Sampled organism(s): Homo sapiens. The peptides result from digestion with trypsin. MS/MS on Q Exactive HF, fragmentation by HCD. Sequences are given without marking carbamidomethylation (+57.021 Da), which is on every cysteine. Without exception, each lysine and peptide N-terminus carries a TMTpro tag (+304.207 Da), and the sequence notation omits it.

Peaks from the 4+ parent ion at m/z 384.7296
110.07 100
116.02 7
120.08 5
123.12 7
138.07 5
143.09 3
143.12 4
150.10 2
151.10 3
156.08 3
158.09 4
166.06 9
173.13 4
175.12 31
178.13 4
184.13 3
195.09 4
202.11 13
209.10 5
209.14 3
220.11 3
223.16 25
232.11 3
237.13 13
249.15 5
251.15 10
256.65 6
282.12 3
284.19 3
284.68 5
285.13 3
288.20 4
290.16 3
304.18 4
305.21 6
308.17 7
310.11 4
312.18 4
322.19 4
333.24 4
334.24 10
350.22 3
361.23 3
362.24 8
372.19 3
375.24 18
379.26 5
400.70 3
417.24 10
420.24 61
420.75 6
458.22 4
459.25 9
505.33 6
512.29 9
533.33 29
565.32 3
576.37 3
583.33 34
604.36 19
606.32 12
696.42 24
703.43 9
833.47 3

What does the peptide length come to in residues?
The peptide is 11 residues long.

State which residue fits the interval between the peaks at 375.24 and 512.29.
gap=137.05; residue=histidine (H); residue mass=137.06

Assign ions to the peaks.
imm(H)	110.07
b1	420.24
y5	583.33
y1	175.12
b2	533.33
int. HI-CO	223.16
y6	696.42
b3	604.36
y3	375.24
int. VH	237.13
y7²⁺	417.24
int. HI	251.15
b4	703.43
y4	512.29
int. HIAH	459.25
int. AVH	308.17
cleaved tag	305.21
a2	505.33
y4²⁺	256.65
b5²⁺	420.75
int. AH	209.10
int. HIA	322.19
y2	288.20
y1-NH3	158.09
int. VHI	350.22
int. VH-CO	209.14
a3	576.37
y7	833.47
y5-H2O	565.32

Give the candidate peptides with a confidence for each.
* DLAVHIAHSLR: very strong

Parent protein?
Alanyl-tRNA editing protein Aarsd1 (AARSD1, Q9BTE6), residues 295 to 305.